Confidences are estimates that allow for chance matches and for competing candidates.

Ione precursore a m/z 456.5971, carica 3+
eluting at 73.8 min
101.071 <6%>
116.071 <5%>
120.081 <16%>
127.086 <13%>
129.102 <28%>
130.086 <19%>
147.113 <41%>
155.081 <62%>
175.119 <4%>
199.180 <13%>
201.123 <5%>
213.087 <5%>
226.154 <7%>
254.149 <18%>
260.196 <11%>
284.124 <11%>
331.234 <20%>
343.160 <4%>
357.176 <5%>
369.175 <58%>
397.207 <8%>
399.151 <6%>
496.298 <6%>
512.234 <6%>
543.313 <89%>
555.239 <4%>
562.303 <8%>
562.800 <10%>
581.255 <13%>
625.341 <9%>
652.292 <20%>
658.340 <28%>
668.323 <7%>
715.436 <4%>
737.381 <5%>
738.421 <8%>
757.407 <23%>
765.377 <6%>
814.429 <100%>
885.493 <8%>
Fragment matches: 175.119 y1 +R | 496.298 y4 +AHL | 625.341 y5 +E | 738.421 y6 +L | 885.493 y7 +F | 562.303 y9-H2O²⁺ | 562.800 y9-NH3²⁺ | 199.180 a2 | 101.071 Imm-Q | 120.081 Imm-F
Hits:
1. ILQQFLEAHLR	90%
Mass error: -1.9 ppm | Matched intensity: 12% | Bond coverage: 5 of 10 | From protein: DUF488 family protein (DWX27_17025, A0A3E4IQE8) | Taxon: Bacteroides intestinalis | Precursor neutral mass: 1366.769 Da

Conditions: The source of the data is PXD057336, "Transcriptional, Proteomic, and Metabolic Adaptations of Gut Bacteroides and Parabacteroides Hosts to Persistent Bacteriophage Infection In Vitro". The enzyme used for digestion was trypsin. Instrument: Orbitrap Exploris 480 (fragmentation by HCD).